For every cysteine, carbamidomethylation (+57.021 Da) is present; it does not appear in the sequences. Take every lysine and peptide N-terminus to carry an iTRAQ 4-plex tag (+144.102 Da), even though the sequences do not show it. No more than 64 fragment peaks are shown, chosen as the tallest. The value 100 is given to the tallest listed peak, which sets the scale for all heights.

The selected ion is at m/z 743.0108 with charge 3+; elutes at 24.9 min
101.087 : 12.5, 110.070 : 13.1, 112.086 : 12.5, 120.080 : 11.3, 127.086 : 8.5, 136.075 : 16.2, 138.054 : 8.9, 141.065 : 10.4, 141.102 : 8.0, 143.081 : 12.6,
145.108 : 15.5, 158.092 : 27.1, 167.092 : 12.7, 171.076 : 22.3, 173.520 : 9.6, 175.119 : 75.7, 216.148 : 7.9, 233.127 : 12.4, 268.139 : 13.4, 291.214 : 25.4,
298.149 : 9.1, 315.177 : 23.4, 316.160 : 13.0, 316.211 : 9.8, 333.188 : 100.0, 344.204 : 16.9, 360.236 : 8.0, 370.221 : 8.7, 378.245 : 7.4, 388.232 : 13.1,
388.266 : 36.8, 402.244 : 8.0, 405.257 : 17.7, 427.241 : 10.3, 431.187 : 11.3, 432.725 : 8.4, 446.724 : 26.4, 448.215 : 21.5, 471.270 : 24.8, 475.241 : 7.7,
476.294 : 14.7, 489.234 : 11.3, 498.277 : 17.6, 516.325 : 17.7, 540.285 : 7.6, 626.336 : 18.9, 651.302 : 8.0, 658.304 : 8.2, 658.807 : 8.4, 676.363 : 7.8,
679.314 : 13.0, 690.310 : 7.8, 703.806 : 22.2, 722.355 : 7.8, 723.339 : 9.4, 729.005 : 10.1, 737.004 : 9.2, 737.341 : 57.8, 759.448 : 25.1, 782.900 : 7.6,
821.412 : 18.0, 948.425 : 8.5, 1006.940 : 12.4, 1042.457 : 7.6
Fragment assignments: 333.188 y3, 175.119 y1, 737.341 parent-NH3+++, 158.092 y1-NH3, 446.724 b7++, 471.270 b4-H2O, 315.177 y3-H2O, 703.806 b11++, 448.215 y4, 821.412 y7, 136.075 imm Y, 145.108 intact tag, 388.232 b3, 316.160 y3-NH3, 112.086 imm R-NH3, 431.187 y4-NH3, 489.234 int(PYID), 737.004 parent-H2O+++, 370.221 b3-H2O, 360.236 a3, 216.148 b1
ID: ATATSCRPCPCPYIDASR
Probability correct: 0.90
Mods: only the fixed ones; Elemental formula: C88[13C]3H147N28[15N]O30S3; Calculated monoisotopic mass: 2226.0102 Da; Matched intensity: 50%; Bond coverage: 7 of 17; Organism: Homo sapiens; Order not shown by the fragments: T2-A3, T4-R7, P8-C11, P12-I14, A16-S17

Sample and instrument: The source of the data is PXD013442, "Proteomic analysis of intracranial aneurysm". Sample source (organism): Homo sapiens. Sample conditions: material: brain vessel tissue; groups in itraq mix: control and three intracranial aneurysm subgroups (pooled). Proteins were cut into peptides with trypsin. Instrument: LTQ Orbitrap; fragmentation: HCD.